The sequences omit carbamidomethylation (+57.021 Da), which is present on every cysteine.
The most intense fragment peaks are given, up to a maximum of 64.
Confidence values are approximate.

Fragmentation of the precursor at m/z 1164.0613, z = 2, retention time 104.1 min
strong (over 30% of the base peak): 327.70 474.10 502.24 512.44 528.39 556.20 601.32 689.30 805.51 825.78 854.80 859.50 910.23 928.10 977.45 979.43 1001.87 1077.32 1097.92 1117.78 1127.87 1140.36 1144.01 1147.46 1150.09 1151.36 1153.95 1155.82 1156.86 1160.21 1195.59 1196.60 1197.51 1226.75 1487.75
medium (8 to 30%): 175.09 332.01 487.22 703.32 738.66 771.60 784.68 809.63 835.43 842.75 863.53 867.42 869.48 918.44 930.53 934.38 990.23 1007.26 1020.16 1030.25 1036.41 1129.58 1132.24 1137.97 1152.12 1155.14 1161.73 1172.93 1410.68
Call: MAELGVFGITIPEEYGGMGMPK
How sure: 0.45
Not ruled out: MAELGVFGLTIPEEYGGMGMPK (prob. 0.45)
These differ only by I and L, which have the same mass.
Precursor neutral mass: 2326.108 Da
Peak identities, taking the likeliest candidate: 1195.59 (y11), 332.01 (b3), 502.24 (b5), 601.32 (b6), 805.51 (b8), 918.44 (b9), 1487.75 (b14), 175.09 (a2)

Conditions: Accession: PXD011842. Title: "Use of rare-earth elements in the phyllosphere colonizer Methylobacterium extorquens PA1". The specimen is from Methylorubrum extorquens PA1. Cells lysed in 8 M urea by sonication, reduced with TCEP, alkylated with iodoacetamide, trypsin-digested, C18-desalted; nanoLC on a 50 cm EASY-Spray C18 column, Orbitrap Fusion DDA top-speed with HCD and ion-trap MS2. Sample conditions: strain: PA1; material: bacterial cells; setting: in planta (Arabidopsis thaliana phyllosphere). The proteins had been digested by trypsin. MS instrument: Orbitrap Fusion | fragmentation: HCD. Low-resolution MS/MS; allow 0.5 m/z on fragment masses.